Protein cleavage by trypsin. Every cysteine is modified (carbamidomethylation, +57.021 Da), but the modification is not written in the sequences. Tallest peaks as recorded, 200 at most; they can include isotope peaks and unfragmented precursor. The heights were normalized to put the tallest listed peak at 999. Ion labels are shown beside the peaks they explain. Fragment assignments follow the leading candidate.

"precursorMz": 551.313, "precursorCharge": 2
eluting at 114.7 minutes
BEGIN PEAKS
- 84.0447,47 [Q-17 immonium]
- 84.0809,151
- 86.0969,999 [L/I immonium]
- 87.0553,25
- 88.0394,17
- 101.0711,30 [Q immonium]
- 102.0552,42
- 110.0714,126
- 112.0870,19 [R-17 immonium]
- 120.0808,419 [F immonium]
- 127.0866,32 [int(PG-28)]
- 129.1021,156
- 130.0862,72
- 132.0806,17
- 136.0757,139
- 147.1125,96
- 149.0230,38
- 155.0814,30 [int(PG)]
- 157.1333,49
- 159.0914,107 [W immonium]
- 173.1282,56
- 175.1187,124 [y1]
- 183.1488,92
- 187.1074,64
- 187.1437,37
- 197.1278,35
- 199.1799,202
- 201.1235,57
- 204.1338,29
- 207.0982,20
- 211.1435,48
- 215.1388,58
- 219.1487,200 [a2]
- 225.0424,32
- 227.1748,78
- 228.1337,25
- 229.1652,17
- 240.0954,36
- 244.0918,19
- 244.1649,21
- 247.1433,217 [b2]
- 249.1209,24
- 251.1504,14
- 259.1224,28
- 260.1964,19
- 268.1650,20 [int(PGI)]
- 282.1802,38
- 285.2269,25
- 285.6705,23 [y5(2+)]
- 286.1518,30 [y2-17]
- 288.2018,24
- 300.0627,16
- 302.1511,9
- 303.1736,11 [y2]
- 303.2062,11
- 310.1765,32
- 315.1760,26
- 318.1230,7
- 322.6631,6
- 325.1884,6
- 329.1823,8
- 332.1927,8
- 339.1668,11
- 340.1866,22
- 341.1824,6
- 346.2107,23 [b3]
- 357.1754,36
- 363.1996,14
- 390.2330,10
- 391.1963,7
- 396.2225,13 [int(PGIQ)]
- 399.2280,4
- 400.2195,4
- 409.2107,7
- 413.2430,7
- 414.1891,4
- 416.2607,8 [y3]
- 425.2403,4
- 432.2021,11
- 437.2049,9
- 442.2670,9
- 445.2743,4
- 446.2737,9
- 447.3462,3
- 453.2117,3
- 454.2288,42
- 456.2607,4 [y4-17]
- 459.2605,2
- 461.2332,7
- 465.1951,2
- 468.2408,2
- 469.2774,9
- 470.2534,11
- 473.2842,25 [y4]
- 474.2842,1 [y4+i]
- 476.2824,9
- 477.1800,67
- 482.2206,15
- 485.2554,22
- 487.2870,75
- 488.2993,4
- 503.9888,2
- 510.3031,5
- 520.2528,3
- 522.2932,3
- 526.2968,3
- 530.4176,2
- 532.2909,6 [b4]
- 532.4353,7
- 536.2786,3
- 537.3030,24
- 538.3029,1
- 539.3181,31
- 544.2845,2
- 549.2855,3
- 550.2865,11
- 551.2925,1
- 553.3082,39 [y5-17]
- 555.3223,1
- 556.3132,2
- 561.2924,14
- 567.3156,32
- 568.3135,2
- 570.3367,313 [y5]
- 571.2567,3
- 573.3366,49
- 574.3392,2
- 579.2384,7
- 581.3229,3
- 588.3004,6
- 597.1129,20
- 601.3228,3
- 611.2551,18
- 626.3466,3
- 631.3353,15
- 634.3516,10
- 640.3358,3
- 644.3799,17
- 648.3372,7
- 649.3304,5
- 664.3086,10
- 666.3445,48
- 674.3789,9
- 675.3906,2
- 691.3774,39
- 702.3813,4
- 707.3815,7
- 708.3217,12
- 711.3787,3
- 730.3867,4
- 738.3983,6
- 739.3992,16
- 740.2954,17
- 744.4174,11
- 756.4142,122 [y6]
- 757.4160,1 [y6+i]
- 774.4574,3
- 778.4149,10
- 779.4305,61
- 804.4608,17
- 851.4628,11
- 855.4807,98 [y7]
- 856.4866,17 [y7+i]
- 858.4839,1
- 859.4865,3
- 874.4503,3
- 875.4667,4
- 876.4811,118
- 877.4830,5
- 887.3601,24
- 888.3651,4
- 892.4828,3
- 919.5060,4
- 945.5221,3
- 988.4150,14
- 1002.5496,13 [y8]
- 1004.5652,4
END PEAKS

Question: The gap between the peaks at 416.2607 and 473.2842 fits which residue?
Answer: The step is 57.0235; glycine (G) has residue mass 57.0215 and matches it.

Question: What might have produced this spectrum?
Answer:
* VFVWPGIQR | 99%

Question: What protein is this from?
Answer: Putative flotillin-1 (A0A3Q0KCQ0), residues 32 to 40.